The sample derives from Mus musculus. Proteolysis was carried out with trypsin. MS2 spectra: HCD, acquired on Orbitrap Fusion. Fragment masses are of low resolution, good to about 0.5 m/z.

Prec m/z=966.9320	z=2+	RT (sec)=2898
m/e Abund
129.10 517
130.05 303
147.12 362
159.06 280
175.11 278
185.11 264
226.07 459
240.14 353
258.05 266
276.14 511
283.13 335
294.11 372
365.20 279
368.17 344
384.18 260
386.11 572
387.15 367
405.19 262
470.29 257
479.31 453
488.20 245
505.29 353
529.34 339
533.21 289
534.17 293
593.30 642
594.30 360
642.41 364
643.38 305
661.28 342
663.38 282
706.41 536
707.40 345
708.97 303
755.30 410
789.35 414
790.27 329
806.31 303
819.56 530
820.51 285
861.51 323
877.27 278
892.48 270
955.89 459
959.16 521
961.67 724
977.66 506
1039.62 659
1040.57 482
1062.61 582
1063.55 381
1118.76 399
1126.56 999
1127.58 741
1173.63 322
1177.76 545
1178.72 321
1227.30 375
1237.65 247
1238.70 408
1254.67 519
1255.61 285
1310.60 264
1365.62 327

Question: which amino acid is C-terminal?
K, that is, lysine.

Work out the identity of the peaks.
147.12 -> y1 +K; 294.11 -> y2 +M[Oxidation]; 365.20 -> y3 +A; 479.31 -> y4 +N; 593.30 -> y5 +N; 706.41 -> y6 +L; 819.56 -> y7 +L; 1039.62 -> y9 +GY; 1126.56 -> y10 +S; 1254.67 -> y11 +Q; 276.14 -> y2-18; 1237.65 -> y11-17; 283.13 -> b3-18; 386.11 -> b4-18; 533.21 -> b5-18; 534.17 -> b5-17; 661.28 -> b6-18; 789.35 -> b7-18; 877.27 -> b8-17; 820.51 -> y7 iso1; 1040.57 -> y9 iso1; 1127.58 -> y10 iso1; 1255.61 -> y11 iso1

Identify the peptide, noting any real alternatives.
* ENGCFQQSGYLLNNAM[Oxidation]K (confidence 99%)

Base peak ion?
The ion y10 gives the peak at m/z 1126.56; it corresponds to the last 10 residues (SGYLLNNAMK), charge 1+.

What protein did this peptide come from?
Pregnancy zone protein (Pzp, Q61838), residues 1089 to 1105.